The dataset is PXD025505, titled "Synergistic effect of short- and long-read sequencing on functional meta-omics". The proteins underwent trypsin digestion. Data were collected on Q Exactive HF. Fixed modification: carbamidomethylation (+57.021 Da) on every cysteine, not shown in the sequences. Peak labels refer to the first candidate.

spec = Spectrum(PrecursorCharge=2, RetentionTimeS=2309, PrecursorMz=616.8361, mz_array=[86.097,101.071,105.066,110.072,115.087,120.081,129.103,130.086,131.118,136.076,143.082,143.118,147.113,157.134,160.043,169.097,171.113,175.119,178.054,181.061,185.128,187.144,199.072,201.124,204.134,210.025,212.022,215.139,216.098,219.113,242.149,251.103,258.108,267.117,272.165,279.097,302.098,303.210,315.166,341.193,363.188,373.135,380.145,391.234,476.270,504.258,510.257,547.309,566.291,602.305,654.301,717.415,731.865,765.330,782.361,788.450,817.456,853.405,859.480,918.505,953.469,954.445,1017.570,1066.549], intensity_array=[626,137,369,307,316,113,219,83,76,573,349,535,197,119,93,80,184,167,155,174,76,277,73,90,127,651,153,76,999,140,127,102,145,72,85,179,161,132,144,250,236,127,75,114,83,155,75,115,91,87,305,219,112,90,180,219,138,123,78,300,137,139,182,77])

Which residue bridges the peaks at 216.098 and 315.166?
The difference is 99.068, which corresponds to valine (V), residue mass 99.068.

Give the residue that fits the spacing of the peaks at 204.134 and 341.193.
The spacing comes out at 137.059. That corresponds to histidine (H), residue mass 137.059.

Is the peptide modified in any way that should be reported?
None.

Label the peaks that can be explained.
Imm-L/I 86.10 | Imm-Q 101.07 | Imm-H 110.07 | y1-H2O 129.10 | y1-NH3 130.09 | Imm-Y 136.08 | y1 147.11 | b2-NH3 199.07 | y2 204.13 | b2 216.10 | b3 315.17 | y3 341.19 | y4 504.26 | y7 817.46 | y8 918.51 | y9 1017.57

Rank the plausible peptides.
  SQVTSLLYHGK | high, 99%